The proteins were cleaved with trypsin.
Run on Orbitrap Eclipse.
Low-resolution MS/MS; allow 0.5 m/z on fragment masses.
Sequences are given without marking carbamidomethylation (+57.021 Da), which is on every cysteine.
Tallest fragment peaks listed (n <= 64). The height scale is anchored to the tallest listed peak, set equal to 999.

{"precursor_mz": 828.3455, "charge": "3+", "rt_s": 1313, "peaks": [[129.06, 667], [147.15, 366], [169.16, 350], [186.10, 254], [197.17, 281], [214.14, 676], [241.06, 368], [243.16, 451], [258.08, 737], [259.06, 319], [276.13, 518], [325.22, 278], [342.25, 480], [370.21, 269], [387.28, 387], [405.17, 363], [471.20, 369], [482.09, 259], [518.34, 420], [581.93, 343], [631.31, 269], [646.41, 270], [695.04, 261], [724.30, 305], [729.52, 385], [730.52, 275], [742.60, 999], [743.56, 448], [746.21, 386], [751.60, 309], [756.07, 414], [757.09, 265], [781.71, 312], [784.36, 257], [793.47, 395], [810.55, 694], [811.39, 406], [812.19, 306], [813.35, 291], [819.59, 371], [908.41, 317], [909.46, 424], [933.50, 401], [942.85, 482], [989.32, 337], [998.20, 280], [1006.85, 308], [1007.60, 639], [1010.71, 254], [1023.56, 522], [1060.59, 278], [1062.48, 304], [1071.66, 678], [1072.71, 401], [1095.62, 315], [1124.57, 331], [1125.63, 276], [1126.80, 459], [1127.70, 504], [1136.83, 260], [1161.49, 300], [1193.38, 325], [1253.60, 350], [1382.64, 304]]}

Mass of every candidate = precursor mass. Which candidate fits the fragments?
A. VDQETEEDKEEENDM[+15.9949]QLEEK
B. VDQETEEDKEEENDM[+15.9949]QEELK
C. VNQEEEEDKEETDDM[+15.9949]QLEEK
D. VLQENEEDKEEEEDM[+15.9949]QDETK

C
Number of matched b and y ions: 8 for A, 6 for B, 21 for C and 3 for D.

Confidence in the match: 99%
Peak identities: {"y1": 147.15, "a2": 186.10, "b2-NH3": 197.17, "b2": 214.14, "y2": 276.13, "b3-NH3": 325.22, "b3": 342.25, "y3": 405.17, "b4": 471.20, "y4": 518.34, "y5": 646.41, "y12++": 756.07, "y6": 793.47, "y7": 908.41, "y15++": 942.85, "y16-H2O++": 998.20, "y16++": 1006.85, "y8": 1023.56, "y17++": 1071.66, "y9": 1124.57, "y9 13C": 1125.63, "y10": 1253.60, "y11": 1382.64}